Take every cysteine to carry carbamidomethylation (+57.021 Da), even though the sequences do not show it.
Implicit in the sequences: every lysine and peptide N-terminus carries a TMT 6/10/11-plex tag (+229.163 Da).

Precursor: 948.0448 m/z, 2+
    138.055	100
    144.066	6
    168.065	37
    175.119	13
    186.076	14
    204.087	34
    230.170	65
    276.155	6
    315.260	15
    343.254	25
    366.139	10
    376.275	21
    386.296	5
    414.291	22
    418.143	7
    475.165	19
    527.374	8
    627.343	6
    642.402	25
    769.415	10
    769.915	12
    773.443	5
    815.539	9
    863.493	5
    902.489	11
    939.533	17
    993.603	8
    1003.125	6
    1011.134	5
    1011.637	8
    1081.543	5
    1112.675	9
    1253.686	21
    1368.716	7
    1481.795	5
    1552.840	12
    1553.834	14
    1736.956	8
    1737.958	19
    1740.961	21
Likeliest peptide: LALDMEINAYRK - 0.99
Elemental formula: C79[13C]8H145N19[15N]2O23S; Calculated mass: 1894.0752 Da; Precursor mass error: -0.1 ppm; Protein: Lamin-B2 (LMNB2, Q03252); Protein positions: 382-393; Precursor neutral mass: 1894.075 Da
Peak identities:
    138.055	100 (unknown)
    144.066	6 (unknown)
    168.065	37 (unknown)
    175.119	13 (unknown)
    186.076	14 (unknown)
    204.087	34 (unknown)
    230.170	65 (intact tag)
    276.155	6 (unknown)
    315.260	15 (a1)
    343.254	25 (b1)
    366.139	10 (unknown)
    376.275	21 (y1)
    386.296	5 (a2)
    414.291	22 (b2)
    418.143	7 (unknown)
    475.165	19 (unknown)
    527.374	8 (b3)
    627.343	6 (y8^2+)
    642.402	25 (b4)
    769.415	10 (unknown)
    769.915	12 (unknown)
    773.443	5 (b5)
    815.539	9 (unknown)
    863.493	5 (y5-17)
    902.489	11 (b6)
    939.533	17 (precursor-17^2+)
    993.603	8 (y6)
    1003.125	6 (unknown)
    1011.134	5 (unknown)
    1011.637	8 (unknown)
    1081.543	5 (unknown)
    1112.675	9 (unknown)
    1253.686	21 (y8)
    1368.716	7 (y9)
    1481.795	5 (y10)
    1552.840	12 (y11)
    1553.834	14 (y11 isotope)
    1736.956	8 (unknown)
    1737.958	19 (unknown)
    1740.961	21 (unknown)

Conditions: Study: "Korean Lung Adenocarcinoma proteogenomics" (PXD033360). Source species: Homo sapiens. Experimental condition: material: lung tissue; clinical group: never-smoker lung adenocarcinoma without EGFR or ALK alteration; extract: tryptic peptides, high-pH reversed-phase fraction, global proteome; fraction: 10. Peptides were produced with trypsin as the protease. The fragmentation method was HCD, and the measurements were made on Q Exactive.